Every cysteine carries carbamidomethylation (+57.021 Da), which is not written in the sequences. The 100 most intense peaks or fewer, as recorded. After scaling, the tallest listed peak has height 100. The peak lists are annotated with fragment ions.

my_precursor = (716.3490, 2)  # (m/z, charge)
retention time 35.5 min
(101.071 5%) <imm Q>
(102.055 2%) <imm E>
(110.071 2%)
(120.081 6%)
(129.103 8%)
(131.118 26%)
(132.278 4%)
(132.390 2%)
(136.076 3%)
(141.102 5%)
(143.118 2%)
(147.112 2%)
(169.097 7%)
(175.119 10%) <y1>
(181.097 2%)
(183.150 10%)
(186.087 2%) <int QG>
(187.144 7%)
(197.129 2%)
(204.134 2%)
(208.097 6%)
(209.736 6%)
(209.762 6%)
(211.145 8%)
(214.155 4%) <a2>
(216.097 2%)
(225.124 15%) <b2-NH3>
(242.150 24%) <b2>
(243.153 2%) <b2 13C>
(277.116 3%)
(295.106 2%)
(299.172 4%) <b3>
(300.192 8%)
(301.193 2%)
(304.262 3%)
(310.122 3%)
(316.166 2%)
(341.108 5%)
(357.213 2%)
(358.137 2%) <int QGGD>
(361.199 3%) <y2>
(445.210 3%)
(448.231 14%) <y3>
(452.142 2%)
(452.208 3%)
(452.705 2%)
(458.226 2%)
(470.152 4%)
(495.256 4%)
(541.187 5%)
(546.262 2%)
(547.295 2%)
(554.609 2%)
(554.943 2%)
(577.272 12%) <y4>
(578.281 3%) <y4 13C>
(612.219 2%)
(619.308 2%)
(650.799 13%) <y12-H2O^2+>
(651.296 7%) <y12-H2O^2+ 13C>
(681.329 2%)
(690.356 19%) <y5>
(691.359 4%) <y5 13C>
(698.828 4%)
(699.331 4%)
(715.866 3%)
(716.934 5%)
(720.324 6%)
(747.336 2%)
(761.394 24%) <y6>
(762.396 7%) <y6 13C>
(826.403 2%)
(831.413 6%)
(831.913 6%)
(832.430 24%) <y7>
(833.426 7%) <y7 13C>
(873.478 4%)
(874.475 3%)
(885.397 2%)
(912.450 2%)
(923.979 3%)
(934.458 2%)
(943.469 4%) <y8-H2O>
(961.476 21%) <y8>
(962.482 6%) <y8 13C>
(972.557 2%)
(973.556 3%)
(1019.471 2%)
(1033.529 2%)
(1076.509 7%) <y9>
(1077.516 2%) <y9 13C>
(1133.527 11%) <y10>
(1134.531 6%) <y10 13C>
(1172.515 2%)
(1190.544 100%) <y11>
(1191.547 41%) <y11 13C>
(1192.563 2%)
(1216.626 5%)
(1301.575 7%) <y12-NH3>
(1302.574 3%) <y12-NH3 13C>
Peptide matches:
#1 LQGGDEAALESWR | secure, 99%
Modifications: none
Elemental formula: C61H94N18O22
Calculated monoisotopic mass: 1430.6790 Da
Precursor error: +3.1 ppm
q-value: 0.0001
From protein: arginine--tRNA ligase (TGGT1_210840, S7UKP6)
Species: Toxoplasma gondii
Precursor neutral mass: 1430.683 Da
Probably co-isolated: VHPNVPDDQLSLLSSGANER/3 at m/z 716.70, with y5 546.262, b5 547.295, y7 720.324, y10 1033.529

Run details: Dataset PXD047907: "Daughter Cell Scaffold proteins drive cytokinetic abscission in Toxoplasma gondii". Organism of origin: Toxoplasma gondii GT1. The sample: material: tachyzoites. The peptides come from proteins digested with trypsin. Instrument | Q Exactive.